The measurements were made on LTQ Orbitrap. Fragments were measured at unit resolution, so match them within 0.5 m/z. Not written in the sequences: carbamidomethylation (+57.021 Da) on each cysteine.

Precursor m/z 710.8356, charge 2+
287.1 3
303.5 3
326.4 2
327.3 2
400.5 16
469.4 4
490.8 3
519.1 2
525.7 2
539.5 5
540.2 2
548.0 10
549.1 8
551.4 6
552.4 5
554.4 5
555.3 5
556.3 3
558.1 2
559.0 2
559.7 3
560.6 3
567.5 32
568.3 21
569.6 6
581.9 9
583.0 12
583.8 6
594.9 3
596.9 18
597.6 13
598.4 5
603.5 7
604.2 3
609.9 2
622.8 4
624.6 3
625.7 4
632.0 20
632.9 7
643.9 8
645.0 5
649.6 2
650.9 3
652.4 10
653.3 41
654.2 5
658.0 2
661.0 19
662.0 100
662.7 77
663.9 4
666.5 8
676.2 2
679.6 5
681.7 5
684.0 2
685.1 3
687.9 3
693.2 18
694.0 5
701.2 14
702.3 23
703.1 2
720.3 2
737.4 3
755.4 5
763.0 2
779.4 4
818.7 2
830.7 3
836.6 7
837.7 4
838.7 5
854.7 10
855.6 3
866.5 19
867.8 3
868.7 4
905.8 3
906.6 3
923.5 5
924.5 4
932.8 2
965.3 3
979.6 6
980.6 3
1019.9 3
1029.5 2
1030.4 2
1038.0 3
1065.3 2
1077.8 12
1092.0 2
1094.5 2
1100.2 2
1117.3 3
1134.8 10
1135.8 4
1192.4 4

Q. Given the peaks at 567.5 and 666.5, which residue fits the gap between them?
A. Measured gap 99.0 versus residue mass 99.1: a match to valine (V).

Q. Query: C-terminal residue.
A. Arginine, R.

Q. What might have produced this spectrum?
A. ASGAGPNSLVS[Phospho]PQR, 0.99

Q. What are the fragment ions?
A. {"303.5": "y2", "400.5": "y3", "567.5": "y4", "666.5": "y5", "1077.8": "y9", "1134.8": "y10", "632.0": "y12^2", "854.7": "b10", "469.4": "y4-H3PO4", "681.7": "y6-H3PO4", "583.0": "y12-H3PO4^2", "326.4": "b5-H2O", "836.6": "b10-H2O", "662.0": "precursor-H3PO4^2", "702.3": "precursor-H2O^2", "855.6": "b10+i", "1135.8": "y10+i"}

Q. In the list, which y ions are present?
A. y2, y3, y4, y5, y9, y10 and y12.

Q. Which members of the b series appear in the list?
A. b10.

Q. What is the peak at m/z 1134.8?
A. Identity of m/z 1134.8: y10 - the last 10 residues (GPNSLVSPQR), charge 1+.

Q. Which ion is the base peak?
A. m/z 662.0 represents precursor-H3PO4^2, namely the whole peptide after loss of phosphoric acid.